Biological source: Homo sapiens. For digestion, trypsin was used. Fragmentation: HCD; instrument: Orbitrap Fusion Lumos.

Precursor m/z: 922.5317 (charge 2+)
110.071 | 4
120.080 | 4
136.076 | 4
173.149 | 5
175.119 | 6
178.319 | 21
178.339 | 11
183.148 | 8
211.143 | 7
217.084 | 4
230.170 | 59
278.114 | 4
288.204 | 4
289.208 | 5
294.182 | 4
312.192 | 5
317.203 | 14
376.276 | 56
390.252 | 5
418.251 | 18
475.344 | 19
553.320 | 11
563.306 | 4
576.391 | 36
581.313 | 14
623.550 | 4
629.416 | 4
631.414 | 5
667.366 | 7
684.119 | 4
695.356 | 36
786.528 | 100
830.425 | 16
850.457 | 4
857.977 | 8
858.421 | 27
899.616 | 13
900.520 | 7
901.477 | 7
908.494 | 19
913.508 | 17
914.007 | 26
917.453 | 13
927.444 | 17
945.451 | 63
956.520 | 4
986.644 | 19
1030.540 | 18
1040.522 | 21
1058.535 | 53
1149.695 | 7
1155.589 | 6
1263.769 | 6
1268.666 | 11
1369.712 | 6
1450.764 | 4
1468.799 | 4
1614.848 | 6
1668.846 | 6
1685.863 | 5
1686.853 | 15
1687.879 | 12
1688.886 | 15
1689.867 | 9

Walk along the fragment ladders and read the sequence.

Converting the precursor at m/z 922.5317 (2+) to neutral mass gives 1843.049 Da.

From the C-terminus, the y series, with water plus one proton (19.018) as its origin:
y1 376.276: +357.258 = K(+229.16)
y2 475.344: +99.068 = V
y3 576.391: +101.047 = T
y5 786.528: +210.137 = a gap consistent with L/I + P
y6 899.616: +113.088 = L/I
y7 986.644: +87.028 = S
Last y -> MH+ (whole peptide): 857.41 = a stretch that the mass alone does not identify

Reading from the N-terminal end, the b series starts at a proton (1.007):
b1 317.203: +316.196 = S with the terminal +229.16
b2 418.251: +101.048 = T
b3 581.313: +163.062 = Y
b4 695.356: +114.043 = N
b5 858.421: +163.065 = Y
b6 945.451: +87.030 = S
b7 1058.535: +113.084 = L/I
b8 1155.589: +97.054 = P
b9 1268.666: +113.077 = L/I
b10 1369.712: +101.046 = T
b11 1468.799: +99.087 = V
Subtracting water and the last b ion from MH+: 357.25 = K(+229.16)

The spectrum is assigned to [+229.1629]-STYNYSLPITVK[+229.1629], calculated mass 1843.050 Da. The mass differences alone cannot distinguish L from I.

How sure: 99%
Ion assignments:
376.28 y1
475.34 y2
576.39 y3
786.53 y5
899.62 y6
986.64 y7
317.20 b1
418.25 b2
581.31 b3
695.36 b4
858.42 b5
945.45 b6
1058.54 b7
1155.59 b8
1268.67 b9
1369.71 b10
1468.80 b11
563.31 b3-H2O
927.44 b6-H2O
1040.52 b7-H2O
1450.76 b11-H2O
289.21 a1
390.25 a2
553.32 a3
667.37 a4
830.43 a5
917.45 a6
1030.54 a7
183.15 int(LP-CO)
211.14 int(LP)
278.11 int(YN)
294.18 int(PIT-H2O)
312.19 int(PIT)
136.08 Y immonium
230.17 whole tag